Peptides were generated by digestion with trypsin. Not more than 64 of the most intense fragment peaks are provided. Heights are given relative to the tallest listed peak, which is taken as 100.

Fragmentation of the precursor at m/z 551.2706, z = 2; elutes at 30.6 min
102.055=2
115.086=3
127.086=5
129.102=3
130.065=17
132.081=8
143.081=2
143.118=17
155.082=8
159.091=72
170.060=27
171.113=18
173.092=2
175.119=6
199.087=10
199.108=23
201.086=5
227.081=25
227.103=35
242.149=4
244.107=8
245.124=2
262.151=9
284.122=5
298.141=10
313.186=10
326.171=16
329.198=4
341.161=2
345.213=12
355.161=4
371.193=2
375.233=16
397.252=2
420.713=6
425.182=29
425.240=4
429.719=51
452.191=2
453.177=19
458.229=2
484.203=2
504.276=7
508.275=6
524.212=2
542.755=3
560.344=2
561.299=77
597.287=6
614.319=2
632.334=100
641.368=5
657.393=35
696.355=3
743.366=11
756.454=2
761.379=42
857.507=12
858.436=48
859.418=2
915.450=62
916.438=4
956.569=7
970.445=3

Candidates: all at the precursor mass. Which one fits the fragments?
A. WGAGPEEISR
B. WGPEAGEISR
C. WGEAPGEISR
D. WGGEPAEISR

WGPEAGEISR, choice B. The counts of b and y ions that match are 9 for A, 13 for B, 10 for C and 9 for D.

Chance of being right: 0.99
Peaks accounted for:
mz,ion
102.055,immonium E
127.086,int(GP-CO)
155.082,int(GP)
159.091,immonium W
173.092,int(EA-CO)
175.119,y1
199.108,int(PE-CO)
201.086,int(EA)
227.103,int(PE)
244.107,b2
245.124,y2-NH3
262.151,y2
284.122,int(GPE)
298.141,int(PEA)
341.161,b3
355.161,int(GPEA)
371.193,int(AGEI)
375.233,y3
420.713,y8-H2O++
429.719,y8++
452.191,b4-H2O
458.229,y9++
484.203,int(PEAGE)
504.276,y4
542.755,parent-NH3++
561.299,y5
597.287,int(PEAGEI)
614.319,y6-H2O
632.334,y6
743.366,y7-H2O
761.379,y7
858.436,y8
915.450,y9